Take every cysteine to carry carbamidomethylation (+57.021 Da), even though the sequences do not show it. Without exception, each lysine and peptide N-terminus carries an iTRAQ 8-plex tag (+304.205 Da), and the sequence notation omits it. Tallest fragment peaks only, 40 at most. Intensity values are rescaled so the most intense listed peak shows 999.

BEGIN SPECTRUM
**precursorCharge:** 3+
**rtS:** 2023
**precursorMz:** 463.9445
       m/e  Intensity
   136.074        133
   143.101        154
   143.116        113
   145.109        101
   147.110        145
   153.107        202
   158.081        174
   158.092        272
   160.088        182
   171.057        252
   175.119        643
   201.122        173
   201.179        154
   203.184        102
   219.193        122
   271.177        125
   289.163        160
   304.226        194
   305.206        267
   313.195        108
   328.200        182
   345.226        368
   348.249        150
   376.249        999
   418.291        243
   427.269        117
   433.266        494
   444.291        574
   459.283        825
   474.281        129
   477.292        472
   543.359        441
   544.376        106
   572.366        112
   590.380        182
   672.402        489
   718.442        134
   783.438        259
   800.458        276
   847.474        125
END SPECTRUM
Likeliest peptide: ATLQEVVGLR
Conf.: high
Modified residues: only the fixed ones; Mass error: -12.8 ppm; Share of listed intensity explained: 63%; Bond coverage: 8 of 9; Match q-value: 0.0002; Species: Mus musculus; Precursor neutral mass: 1388.812 Da
Fragment assignments: 175.12: y1 | 345.23: y3 | 444.29: y4 | 543.36: y5 | 672.40: y6 | 800.46: y7 | 376.25: b1 | 477.29: b2 | 590.38: b3 | 718.44: b4 | 847.47: b5 | 158.09: y1-NH3 | 271.18: y2-NH3 | 328.20: y3-NH3 | 427.27: y4-NH3 | 783.44: y7-NH3 | 459.28: b2-H2O | 572.37: b3-H2O

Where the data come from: Species of origin: Mus musculus. The sample: material: cultured fibroblast cells; time: 24 h treatment; medium: DMEM with 10% fetal bovine serum; mixed in run: normal NIH-3T3 and Ras-transformed NIH-3T3 cells treated with vehicle (DMSO), geldanamycin, PU-H71 or pochoxime A. Protease: trypsin. Instrument: TripleTOF 5600.